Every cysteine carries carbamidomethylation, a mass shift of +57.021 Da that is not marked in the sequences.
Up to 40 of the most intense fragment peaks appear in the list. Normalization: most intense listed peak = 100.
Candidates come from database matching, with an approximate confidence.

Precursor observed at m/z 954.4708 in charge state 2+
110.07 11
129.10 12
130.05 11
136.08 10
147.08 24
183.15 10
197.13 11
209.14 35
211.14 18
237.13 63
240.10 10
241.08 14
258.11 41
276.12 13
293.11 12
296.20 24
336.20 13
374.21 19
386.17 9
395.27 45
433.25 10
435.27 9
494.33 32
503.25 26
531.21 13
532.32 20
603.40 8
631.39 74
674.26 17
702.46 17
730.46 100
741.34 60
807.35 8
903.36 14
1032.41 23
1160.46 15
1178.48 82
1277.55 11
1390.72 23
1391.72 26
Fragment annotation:
| m/z | ion |
|---|---|
| 110.07 | H immonium |
| 130.05 | y1-NH3 |
| 147.08 | y1 |
| 197.13 | int(VP) |
| 209.14 | a2 |
| 237.13 | b2 |
| 258.11 | y2-H2O |
| 276.12 | y2 |
| 296.20 | int(VPV) |
| 386.17 | y3-H2O |
| 395.27 | int(VPVV) |
| 433.25 | b4 |
| 494.33 | int(PVVVV) |
| 532.32 | b5 |
| 603.40 | a6 |
| 631.39 | b6 |
| 730.46 | b7 |
| 1160.46 | y11-H2O |
| 1178.48 | y11 |
| 1277.55 | y12 |
Candidate: HVPVVVVPEGSTSDTQEQ
Reliability: very likely
Molecular formula: C81H130N22O31
Theoretical neutral mass: 1906.9272 Da
Precursor mass error: -0.1 ppm
Share of listed intensity explained: 65%
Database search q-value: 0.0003
Protein match: Dolichyl-diphosphooligosaccharide--protein glycosyltransferase subunit 2 (Rpn2, Q9DBG6)
Species: Mus musculus
Observed mass: 1906.927 Da
Stretches of unproven order: H1-V2, P3-V4, P8-Q16

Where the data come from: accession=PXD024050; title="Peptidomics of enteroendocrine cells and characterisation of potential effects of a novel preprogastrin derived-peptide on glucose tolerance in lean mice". Sample organism: Mus musculus. Peptidomics of mouse enteroendocrine cells (FACS-purified NeuroD1/YFP-positive cells), gastrointestinal tissue and primary intestinal culture supernatants to identify novel gut-derived peptides. Designs include regional comparison along the gut, basal versus forskolin/IBMX/glucose-stimulated secretion, and lean versus high fat diet-fed mice. Selected candidate peptides were then tested in vivo for effects on glucose tolerance. Peptides analyzed as is, no protease digest. Measurements were performed with Q Exactive as the instrument.